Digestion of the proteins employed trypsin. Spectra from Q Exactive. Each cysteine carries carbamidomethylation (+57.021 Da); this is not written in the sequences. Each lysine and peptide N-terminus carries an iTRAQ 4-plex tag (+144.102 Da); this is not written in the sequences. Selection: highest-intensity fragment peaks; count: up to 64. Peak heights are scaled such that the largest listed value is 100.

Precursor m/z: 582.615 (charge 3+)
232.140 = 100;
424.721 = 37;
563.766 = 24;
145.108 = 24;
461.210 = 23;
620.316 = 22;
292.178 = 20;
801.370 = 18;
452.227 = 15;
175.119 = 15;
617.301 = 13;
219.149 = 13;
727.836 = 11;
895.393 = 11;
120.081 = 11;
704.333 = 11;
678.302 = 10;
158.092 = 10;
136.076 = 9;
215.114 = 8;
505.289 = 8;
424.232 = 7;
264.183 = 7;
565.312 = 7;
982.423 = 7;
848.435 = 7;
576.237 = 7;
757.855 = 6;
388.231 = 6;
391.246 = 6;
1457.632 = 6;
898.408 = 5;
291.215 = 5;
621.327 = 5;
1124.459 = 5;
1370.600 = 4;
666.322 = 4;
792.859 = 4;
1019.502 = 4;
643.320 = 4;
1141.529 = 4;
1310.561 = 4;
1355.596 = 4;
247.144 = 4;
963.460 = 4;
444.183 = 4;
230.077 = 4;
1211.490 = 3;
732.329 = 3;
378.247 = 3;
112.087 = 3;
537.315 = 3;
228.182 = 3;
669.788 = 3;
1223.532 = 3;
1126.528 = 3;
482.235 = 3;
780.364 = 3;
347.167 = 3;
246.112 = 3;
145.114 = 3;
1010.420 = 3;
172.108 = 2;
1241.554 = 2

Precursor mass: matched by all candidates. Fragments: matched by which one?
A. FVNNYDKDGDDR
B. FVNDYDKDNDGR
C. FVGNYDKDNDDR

Option: B; peptide: FVNDYDKDNDGR. The b and y ion matches total 8 for A, 22 for B and 6 for C.

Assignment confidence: 99%
Peak labels:
112.087 imm(R-NH3)
120.081 imm(F)
136.076 imm(Y)
145.108 tag ion
158.092 y1-NH3
175.119 y1
215.114 y2-NH3
230.077 internal-ND
232.140 y2
264.183 a1
292.178 b1
347.167 y3
388.231 internal-DK
391.246 b2
424.721 y6++
444.183 y4-NH3
461.210 y4
482.235 y7++
505.289 b3
563.766 y8++
576.237 y5
617.301 internal-DKDN
620.316 b4
643.320 b8++
666.322 internal-DYDK
669.788 y10-NH3++
678.302 y10++
727.836 y11++
757.855 b10++
848.435 y6
898.408 b6
963.460 y7
1126.528 y8
1223.532 y9-H2O
1241.554 y9
1355.596 y10